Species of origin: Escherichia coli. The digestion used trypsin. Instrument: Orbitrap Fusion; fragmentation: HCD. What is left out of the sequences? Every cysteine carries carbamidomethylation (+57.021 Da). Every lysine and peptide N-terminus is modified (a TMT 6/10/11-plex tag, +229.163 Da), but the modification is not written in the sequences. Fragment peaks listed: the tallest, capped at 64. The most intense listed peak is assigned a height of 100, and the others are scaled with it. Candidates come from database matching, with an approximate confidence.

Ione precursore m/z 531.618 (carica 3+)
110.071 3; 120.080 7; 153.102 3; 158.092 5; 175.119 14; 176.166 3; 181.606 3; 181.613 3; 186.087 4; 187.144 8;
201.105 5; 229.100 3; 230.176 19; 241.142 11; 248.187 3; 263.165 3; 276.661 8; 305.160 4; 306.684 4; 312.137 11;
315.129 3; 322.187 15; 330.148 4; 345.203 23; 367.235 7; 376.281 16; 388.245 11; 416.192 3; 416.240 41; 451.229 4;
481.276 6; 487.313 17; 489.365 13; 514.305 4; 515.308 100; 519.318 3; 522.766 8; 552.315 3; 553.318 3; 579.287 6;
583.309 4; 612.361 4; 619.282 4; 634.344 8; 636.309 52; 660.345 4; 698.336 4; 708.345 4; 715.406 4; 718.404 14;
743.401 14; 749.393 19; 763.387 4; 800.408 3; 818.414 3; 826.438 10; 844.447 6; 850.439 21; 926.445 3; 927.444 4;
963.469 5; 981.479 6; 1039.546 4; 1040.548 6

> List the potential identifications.
DAVPMTLGQEFR, near certain

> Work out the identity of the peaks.
mz,ion
120.08,immonium F
158.09,y1-NH3
175.12,y1
186.09,internal GQ
201.11,internal PM-CO
229.10,internal PM
305.16,y2-NH3
312.14,internal PMT-H2O
315.13,internal GQE
322.19,y2
330.15,internal PMT
451.23,y3
579.29,y4
612.36,b4
619.28,y5-NH3
636.31,y5
743.40,b5
749.39,y6
826.44,b6-H2O
844.45,b6
850.44,y7
963.47,y8-H2O
981.48,y8

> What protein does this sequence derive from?
Aspartate ammonia-lyase (aspA, Q8XDS0), residues 194 to 205.